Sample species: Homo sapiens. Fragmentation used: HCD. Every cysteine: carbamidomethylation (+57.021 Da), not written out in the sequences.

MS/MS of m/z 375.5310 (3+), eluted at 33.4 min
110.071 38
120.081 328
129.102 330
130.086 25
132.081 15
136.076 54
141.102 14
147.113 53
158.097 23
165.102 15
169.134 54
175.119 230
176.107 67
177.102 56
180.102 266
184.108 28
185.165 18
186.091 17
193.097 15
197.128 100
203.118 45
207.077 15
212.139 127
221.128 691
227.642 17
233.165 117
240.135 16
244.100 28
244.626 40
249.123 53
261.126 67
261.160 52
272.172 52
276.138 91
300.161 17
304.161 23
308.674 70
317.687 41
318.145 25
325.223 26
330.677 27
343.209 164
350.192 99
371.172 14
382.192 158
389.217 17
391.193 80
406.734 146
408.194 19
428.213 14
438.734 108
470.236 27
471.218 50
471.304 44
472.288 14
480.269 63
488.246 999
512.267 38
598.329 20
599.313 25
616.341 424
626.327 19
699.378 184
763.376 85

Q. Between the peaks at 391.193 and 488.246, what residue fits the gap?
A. Spacing 97.053 -> proline (P), residue mass 97.053.

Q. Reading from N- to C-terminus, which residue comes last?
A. Arginine, written R.

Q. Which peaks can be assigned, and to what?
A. 175.119 y1, 304.161 y2, 391.193 y3, 488.246 y4, 244.626 y4 2+, 616.341 y5, 308.674 y5 2+, 763.376 y6, 382.192 y6 2+, 438.734 y7 2+, 512.267 y8 2+, 249.123 b2, 470.236 y4-H2O, 471.218 y4-NH3, 598.329 y5-H2O, 599.313 y5-NH3, 300.161 y5-NH3 2+, 699.378 y6-CH4SO, 350.192 y6-CH4SO 2+, 406.734 y7-CH4SO 2+, 480.269 y8-CH4SO 2+, 221.128 a2, 233.165 int. FL-CO, 261.126 int. LM[Oxidation], 261.160 int. FL, 276.138 int. M[Oxidation]K, 408.194 int. FLM[Oxidation], 120.081 F immonium

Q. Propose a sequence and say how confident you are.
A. TFLM[Oxidation]KPSER
Probability: 0.99
Runners-up: none in contention

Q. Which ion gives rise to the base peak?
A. The signal at m/z 488.246 corresponds to y4, namely the last 4 residues (PSER), charge 1+.

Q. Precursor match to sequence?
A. theoretical_mz=375.5305; error=+1.4 ppm.

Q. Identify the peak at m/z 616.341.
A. The signal at m/z 616.341 corresponds to y5, namely the last 5 residues (KPSER), charge 1+.